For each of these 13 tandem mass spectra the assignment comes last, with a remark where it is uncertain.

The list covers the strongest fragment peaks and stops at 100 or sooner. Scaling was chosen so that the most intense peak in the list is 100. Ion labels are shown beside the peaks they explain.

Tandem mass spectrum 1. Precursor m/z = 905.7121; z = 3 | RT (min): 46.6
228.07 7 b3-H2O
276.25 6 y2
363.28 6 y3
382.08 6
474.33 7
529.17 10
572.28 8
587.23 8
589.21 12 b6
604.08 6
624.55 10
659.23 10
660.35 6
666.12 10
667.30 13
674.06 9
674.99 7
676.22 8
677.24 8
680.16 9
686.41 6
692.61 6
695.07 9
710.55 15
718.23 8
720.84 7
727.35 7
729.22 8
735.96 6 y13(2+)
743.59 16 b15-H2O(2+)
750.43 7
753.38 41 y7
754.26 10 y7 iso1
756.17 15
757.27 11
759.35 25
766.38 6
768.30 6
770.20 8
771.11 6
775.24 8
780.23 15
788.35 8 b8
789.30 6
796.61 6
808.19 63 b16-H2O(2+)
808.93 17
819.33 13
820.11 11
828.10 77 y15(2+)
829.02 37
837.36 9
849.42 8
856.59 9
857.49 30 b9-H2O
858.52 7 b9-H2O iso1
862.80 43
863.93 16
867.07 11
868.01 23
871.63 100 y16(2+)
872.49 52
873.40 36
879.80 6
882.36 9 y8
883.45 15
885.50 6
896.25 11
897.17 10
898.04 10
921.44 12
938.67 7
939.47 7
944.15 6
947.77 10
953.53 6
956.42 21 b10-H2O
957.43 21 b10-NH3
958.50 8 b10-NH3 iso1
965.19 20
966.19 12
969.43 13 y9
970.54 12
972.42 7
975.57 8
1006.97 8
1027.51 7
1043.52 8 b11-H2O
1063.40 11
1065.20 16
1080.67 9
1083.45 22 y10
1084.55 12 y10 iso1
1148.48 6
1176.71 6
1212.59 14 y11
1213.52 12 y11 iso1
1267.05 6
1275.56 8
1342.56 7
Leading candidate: ASSDLDQASVSPSEEENSESSSESEK
Assignment confidence: confident, 99%
Modifications: none; Molecular formula: C105H167N29O55; Measured neutral mass: 2714.114 Da

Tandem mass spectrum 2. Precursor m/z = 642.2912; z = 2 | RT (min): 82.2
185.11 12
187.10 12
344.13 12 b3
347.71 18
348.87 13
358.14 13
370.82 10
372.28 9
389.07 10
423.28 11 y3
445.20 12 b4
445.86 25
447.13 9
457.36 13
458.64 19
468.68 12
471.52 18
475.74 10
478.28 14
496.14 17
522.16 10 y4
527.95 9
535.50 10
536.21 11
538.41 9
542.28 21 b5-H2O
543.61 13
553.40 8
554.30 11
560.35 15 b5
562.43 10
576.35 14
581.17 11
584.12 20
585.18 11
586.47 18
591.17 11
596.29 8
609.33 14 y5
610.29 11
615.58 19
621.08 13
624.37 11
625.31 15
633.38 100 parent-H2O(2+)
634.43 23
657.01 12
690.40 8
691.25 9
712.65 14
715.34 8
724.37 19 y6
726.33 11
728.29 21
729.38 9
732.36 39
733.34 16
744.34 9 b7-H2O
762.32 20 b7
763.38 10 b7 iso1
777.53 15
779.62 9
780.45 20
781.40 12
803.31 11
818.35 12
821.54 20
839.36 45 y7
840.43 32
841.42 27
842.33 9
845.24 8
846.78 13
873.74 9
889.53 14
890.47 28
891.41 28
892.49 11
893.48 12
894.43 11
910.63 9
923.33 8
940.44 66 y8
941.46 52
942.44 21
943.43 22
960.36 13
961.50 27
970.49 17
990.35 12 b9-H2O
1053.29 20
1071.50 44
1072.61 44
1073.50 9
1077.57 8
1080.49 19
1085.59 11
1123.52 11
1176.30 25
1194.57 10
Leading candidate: DDLTDDSVFTR
Assignment confidence: confident, 99%
Modifications: none; Molecular formula: C53H82N14O23; Measured neutral mass: 1282.568 Da

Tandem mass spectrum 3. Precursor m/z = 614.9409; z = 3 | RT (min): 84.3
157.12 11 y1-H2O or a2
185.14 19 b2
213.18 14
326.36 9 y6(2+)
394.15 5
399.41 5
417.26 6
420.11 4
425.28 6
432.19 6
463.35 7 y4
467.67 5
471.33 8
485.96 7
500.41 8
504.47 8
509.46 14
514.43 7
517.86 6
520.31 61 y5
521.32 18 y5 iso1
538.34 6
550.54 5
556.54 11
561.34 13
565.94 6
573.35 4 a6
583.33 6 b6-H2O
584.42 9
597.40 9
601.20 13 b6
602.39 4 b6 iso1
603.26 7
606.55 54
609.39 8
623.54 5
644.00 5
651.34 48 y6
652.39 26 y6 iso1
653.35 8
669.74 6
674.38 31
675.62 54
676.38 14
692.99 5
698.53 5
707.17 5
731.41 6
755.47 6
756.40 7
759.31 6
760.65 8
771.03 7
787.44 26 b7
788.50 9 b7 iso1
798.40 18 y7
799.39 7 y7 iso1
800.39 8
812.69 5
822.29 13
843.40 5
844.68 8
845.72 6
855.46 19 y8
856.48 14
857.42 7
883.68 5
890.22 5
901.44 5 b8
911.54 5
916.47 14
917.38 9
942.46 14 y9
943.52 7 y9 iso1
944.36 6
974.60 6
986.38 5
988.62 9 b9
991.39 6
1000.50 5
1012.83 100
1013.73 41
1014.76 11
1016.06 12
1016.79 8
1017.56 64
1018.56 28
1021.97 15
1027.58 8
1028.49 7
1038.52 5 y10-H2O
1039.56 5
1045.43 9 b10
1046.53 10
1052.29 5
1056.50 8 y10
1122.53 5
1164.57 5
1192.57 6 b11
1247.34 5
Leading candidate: ALSEEAWNSGFMGNSSR
Assignment confidence: confident, 99%
Modifications: none; Molecular formula: C77H115N23O28S; Measured neutral mass: 1841.801 Da

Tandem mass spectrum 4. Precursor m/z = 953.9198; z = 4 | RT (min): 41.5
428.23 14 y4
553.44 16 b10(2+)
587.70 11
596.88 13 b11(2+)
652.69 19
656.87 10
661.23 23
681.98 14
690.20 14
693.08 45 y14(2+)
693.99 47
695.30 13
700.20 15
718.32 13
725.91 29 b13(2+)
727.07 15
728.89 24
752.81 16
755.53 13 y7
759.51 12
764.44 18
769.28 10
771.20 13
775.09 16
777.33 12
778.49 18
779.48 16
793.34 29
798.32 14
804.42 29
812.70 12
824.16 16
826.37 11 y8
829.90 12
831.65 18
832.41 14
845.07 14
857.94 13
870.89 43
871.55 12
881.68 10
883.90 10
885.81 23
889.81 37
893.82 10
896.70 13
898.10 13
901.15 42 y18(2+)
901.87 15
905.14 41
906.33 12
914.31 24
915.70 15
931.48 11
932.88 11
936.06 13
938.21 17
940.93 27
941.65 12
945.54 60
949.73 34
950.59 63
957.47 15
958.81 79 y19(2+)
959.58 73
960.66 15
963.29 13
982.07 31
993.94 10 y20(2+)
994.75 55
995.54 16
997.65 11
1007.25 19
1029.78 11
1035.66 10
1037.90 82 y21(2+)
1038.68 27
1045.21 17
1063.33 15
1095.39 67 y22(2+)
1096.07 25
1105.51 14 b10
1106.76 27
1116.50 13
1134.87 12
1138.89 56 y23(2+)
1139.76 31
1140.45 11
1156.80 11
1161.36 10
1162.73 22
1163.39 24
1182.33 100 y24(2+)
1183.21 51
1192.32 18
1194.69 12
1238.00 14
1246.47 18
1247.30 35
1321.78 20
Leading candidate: AEKPM(ox)DNSESSEESSDSADSEEAPAAM(ox)TAAQAKPALK
Assignment confidence: confident, 99%
Modifications: oxidation on M5 and oxidation on M27; Molecular formula: C152H246N42O68S2; Measured neutral mass: 3811.650 Da

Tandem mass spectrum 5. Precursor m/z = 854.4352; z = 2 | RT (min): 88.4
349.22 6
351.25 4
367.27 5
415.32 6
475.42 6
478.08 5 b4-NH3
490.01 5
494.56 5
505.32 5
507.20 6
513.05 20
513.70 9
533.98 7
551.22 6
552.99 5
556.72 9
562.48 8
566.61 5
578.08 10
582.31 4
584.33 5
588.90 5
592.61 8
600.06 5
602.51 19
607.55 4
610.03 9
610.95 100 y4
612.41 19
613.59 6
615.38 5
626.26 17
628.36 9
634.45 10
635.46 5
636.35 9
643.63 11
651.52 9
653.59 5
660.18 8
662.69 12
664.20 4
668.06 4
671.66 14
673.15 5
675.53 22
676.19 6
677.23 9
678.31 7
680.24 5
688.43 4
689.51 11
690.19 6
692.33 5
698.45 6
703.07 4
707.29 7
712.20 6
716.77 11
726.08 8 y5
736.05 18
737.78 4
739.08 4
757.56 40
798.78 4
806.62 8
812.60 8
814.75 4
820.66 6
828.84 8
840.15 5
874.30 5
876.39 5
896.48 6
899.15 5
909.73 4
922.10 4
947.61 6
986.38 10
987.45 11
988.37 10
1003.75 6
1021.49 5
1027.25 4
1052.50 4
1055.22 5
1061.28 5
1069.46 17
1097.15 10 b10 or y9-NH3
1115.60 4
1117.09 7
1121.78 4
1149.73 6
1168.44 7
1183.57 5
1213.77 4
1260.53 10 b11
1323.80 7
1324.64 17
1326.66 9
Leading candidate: LRPQVFSPGDYIC(cam)R
Assignment confidence: possible, 45%
Measured neutral mass: 1706.856 Da

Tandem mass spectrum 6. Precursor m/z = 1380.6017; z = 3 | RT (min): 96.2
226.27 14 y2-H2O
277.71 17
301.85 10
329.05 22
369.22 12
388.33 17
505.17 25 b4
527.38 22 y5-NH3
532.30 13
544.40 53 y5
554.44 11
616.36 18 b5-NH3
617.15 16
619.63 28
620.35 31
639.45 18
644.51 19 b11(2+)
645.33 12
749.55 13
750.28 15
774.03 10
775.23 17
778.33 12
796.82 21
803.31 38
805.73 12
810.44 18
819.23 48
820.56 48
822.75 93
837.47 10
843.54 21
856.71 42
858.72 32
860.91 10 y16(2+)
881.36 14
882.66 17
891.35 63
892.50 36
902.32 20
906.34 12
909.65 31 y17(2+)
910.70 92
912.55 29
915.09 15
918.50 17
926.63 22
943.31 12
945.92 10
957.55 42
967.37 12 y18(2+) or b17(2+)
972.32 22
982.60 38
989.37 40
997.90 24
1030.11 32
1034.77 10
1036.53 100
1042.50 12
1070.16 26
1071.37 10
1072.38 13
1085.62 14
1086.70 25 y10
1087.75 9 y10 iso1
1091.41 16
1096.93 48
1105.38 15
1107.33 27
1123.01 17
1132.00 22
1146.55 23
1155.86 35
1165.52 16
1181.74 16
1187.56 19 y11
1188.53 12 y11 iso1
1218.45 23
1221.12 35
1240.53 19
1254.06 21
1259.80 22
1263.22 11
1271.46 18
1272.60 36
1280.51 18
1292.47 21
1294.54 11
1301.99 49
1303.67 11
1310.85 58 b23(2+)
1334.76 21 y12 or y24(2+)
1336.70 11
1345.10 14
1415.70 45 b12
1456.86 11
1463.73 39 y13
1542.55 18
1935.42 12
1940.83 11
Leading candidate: EFEVKDPELEAQGDDMVC(cam)DDPEAGEM(ox)TSENLVQTAPK
Assignment confidence: probable, 85%
Modifications: carbamidomethylation on C18 and oxidation on M26; Molecular formula: C171H267N43O70S3; Measured neutral mass: 4138.783 Da

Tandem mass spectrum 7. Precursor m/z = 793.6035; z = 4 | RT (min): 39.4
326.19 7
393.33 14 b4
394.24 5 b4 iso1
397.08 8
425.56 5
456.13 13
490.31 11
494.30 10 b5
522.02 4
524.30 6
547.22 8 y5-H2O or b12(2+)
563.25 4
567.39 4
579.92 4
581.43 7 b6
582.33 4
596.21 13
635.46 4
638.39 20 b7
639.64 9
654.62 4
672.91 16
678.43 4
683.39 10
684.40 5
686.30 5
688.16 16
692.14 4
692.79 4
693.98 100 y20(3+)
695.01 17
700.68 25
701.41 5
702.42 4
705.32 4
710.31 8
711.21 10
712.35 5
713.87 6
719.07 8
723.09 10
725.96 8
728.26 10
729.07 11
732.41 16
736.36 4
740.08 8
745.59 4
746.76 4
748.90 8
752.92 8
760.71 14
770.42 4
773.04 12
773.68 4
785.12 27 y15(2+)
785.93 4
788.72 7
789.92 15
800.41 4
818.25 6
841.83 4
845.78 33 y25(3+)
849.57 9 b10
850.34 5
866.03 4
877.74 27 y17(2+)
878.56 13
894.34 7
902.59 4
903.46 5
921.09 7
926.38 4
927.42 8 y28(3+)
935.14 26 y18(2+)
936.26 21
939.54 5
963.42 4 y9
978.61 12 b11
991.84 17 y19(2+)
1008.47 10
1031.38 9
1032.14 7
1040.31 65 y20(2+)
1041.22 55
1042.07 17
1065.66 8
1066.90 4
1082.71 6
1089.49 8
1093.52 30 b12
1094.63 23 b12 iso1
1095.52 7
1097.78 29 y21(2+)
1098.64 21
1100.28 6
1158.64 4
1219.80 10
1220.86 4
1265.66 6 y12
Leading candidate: HGVVTSGPGGEDPLDGQM(ox)GVSTNSSSHPM(ox)SSK
Assignment confidence: confident, 99%
Modifications: oxidation on M18 and oxidation on M29; Molecular formula: C127H203N39O52S2; Measured neutral mass: 3170.385 Da

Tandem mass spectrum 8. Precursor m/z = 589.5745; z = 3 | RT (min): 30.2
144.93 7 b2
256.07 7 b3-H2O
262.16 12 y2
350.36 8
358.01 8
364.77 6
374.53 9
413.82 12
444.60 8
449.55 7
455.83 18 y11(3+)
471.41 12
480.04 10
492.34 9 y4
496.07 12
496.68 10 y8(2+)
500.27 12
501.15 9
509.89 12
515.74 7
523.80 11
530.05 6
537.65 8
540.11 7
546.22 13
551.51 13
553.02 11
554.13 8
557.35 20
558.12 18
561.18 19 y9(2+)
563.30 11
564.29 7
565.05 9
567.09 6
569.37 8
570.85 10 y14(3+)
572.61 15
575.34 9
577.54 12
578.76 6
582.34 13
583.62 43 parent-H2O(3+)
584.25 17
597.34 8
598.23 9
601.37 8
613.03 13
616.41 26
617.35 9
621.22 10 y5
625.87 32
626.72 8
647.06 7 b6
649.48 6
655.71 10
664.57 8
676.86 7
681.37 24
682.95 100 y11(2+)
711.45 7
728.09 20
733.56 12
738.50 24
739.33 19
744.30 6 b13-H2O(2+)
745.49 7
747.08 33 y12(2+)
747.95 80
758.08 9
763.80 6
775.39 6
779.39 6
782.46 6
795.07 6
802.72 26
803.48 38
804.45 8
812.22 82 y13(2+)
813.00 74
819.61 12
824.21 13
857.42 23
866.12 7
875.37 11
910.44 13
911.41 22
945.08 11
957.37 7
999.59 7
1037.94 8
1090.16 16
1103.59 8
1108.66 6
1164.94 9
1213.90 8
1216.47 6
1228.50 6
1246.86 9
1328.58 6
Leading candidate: GSEEDEEEKLEDDDK
Assignment confidence: confident, 99%
Modifications: none; Molecular formula: C69H107N17O37; Measured neutral mass: 1765.702 Da

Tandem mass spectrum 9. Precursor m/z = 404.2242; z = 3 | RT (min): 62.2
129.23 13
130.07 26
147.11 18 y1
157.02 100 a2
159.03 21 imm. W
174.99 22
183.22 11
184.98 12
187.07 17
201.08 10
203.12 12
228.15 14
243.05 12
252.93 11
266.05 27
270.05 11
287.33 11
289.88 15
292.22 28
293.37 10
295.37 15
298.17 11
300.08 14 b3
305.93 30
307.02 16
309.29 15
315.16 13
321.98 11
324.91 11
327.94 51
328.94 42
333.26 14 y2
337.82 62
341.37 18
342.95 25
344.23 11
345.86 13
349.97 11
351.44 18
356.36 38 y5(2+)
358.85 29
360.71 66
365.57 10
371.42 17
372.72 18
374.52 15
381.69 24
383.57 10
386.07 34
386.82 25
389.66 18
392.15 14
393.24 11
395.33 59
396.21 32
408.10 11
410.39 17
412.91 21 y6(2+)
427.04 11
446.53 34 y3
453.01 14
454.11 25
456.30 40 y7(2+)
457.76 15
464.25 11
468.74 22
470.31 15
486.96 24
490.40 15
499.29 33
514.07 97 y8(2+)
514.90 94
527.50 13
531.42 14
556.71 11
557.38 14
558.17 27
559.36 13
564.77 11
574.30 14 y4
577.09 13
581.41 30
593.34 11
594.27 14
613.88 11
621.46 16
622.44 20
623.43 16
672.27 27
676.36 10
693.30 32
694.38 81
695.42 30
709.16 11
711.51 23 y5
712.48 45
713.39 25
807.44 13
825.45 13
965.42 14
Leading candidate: AIDSIHQLWK
Assignment confidence: confident, 99%
Modifications: none; Molecular formula: C56H87N15O15; Measured neutral mass: 1209.651 Da

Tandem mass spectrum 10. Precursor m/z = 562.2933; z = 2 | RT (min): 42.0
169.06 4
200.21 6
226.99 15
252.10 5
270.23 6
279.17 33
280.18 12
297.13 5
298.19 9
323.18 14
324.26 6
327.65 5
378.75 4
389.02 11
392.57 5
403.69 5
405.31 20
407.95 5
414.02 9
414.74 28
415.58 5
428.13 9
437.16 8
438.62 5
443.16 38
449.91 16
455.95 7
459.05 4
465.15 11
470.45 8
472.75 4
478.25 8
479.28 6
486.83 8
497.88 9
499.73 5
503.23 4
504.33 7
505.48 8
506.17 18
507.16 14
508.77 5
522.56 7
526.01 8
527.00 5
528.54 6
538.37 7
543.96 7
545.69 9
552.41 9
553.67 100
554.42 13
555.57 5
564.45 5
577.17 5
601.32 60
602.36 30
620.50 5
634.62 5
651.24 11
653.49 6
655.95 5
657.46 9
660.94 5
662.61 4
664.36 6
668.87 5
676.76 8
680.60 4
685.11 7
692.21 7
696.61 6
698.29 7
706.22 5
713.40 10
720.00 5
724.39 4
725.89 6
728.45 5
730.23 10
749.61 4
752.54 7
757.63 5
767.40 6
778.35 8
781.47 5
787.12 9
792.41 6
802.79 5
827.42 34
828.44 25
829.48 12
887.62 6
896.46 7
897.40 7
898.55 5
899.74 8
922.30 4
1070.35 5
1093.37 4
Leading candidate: unassigned
Measured neutral mass: 1122.572 Da

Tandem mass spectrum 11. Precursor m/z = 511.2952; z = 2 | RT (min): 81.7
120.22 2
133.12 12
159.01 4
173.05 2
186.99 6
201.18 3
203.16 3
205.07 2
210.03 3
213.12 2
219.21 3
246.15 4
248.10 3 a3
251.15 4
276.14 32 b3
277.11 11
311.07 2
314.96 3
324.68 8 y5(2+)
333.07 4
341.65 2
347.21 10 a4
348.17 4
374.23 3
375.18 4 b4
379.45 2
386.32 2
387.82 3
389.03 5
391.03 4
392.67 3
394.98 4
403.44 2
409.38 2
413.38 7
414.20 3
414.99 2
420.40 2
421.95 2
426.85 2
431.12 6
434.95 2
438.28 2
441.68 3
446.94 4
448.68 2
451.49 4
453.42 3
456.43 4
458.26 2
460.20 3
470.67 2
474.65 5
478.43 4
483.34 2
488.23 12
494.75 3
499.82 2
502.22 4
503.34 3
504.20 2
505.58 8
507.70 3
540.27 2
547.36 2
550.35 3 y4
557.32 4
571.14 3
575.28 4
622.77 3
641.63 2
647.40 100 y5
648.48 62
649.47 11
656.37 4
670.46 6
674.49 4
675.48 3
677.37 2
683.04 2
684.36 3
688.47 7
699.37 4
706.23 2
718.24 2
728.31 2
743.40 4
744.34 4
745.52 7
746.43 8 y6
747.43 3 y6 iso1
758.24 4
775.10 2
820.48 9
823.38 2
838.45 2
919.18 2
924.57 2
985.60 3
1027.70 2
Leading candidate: AGFVPVYLR
Assignment confidence: unlikely, 25%
Measured neutral mass: 1020.576 Da

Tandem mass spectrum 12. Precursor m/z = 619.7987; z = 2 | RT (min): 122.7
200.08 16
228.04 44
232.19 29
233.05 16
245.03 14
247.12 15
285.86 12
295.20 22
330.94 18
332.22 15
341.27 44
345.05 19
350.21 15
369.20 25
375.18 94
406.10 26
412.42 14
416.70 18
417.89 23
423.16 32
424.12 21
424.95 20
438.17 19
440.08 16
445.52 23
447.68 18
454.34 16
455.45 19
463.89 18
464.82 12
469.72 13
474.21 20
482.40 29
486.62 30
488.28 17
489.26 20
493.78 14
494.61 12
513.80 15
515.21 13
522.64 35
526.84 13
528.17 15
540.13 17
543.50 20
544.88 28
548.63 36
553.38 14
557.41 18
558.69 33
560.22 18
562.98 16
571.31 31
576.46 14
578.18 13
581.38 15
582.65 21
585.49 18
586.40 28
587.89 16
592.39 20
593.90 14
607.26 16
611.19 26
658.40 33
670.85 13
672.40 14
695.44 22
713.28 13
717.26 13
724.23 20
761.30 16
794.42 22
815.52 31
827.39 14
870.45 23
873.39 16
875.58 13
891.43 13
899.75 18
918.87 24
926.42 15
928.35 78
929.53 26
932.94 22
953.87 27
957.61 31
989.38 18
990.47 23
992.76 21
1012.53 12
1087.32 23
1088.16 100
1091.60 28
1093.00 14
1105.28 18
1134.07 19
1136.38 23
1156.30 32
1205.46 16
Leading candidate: not identified
Measured neutral mass: 1237.583 Da

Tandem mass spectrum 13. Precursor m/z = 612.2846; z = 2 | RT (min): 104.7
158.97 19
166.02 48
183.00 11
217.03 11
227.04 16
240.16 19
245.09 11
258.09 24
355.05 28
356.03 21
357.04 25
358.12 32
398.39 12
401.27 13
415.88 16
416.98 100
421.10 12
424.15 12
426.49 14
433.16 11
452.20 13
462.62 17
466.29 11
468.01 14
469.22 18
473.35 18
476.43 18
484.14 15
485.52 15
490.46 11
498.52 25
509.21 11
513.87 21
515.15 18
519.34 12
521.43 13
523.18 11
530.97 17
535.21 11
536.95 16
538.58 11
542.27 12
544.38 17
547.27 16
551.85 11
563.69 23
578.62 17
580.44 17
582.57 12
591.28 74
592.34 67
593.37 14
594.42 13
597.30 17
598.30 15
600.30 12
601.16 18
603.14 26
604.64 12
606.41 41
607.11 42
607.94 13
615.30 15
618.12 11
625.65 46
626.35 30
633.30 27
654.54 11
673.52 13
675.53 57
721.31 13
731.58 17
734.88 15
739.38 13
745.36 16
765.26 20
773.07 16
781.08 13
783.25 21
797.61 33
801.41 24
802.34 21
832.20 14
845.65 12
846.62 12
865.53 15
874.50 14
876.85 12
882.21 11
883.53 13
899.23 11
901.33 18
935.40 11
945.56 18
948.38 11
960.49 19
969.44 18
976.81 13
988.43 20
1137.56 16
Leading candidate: not identified
Measured neutral mass: 1222.555 Da

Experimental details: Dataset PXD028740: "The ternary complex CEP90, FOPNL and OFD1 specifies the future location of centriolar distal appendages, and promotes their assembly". The biological material was derived from Homo sapiens. enzyme=trypsin. Instrument: Orbitrap Fusion, CID. The fragment scans are low resolution (about ±0.5 m/z).